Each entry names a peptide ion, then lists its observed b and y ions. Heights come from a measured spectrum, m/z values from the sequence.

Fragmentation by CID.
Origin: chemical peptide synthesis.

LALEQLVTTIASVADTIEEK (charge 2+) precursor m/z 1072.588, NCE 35
405.20: 8 = y3, 427.26: 5 = b4, 518.28: 4 = y4, 555.31: 100 = b5, 588.31: 4 = y11++, 619.33: 9 = y5, 668.40: 12 = b6, 689.36: 5 = y13++,
734.36: 19 = y6, 767.47: 11 = b7, 795.44: 13 = y15++, 805.39: 54 = y7, 859.46: 8 = y16++, 868.51: 9 = b8, 904.46: 21 = y8, 969.56: 14 = b9,
980.53: 16 = y18++, 991.49: 70 = y9, 1016.05: 9 = y19++, 1062.53: 32 = y10, 1082.65: 3 = b10, 1153.68: 24 = b11, 1175.62: 19 = y11, 1240.71: 5 = b12,
1276.66: 26 = y12, 1377.71: 34 = y13, 1410.82: 9 = b14, 1476.78: 21 = y14, 1525.85: 1 = b15, 1589.86: 7 = y15, 1717.92: 1 = y16, 1739.98: 2 = b17,
1846.96: 1 = y17

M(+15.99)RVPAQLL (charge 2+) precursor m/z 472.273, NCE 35
245.19: 9 = y2, 250.64: 1 = b4++, 286.15: 1 = b5++, 304.14: 1 = b2, 350.18: 6 = b6++, 373.24: 1 = y3, 403.21: 7 = b3, 406.73: 100 = b7++,
444.28: 1 = y4, 500.26: 1 = b4, 541.33: 6 = y5, 571.30: 2 = b5, 640.40: 1 = y6, 699.36: 20 = b6, 796.50: 1 = y7, 812.44: 4 = b7

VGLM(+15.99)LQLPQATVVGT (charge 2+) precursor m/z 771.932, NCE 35
270.18: 1 = b3, 276.16: 9 = y3, 375.22: 6 = y4, 417.22: 12 = b4, 476.27: 8 = y5, 530.30: 24 = b5, 547.31: 5 = y6, 658.36: 92 = b6,
675.37: 10 = y7, 771.44: 14 = b7, 772.42: 5 = y8, 868.50: 12 = b8, 885.50: 65 = y9, 996.55: 14 = b9, 1013.56: 9 = y10, 1067.59: 28 = b10,
1126.65: 10 = y11, 1168.64: 25 = b11, 1267.71: 100 = b12, 1273.68: 1 = y12, 1366.78: 22 = b13, 1423.80: 1 = b14

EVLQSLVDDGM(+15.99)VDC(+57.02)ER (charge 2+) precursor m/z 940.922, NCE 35
304.16: 1 = y2, 342.20: 2 = b3, 464.19: 13 = y3, 470.26: 3 = b4, 499.19: 1 = y8++, 556.70: 1 = y9++, 557.29: 3 = b5, 579.22: 31 = y4,
606.24: 1 = y10++, 662.78: 1 = y11++, 670.38: 11 = b6, 678.29: 18 = y5, 706.30: 2 = y12++, 769.45: 16 = b7, 770.32: 17 = y13++, 825.32: 7 = y6,
826.87: 18 = y14++, 876.40: 2 = y15++, 882.34: 27 = y7, 884.47: 7 = b8, 997.37: 25 = y8, 999.50: 8 = b9, 1056.52: 2 = b10, 1112.40: 100 = y9,
1203.56: 6 = b11, 1211.47: 63 = y10, 1302.62: 10 = b12, 1324.55: 16 = y11, 1411.58: 27 = y12, 1417.65: 5 = b13, 1539.64: 2 = y13, 1577.68: 1 = b14,
1652.73: 1 = y14, 1706.72: 3 = b15, 1751.79: 1 = y15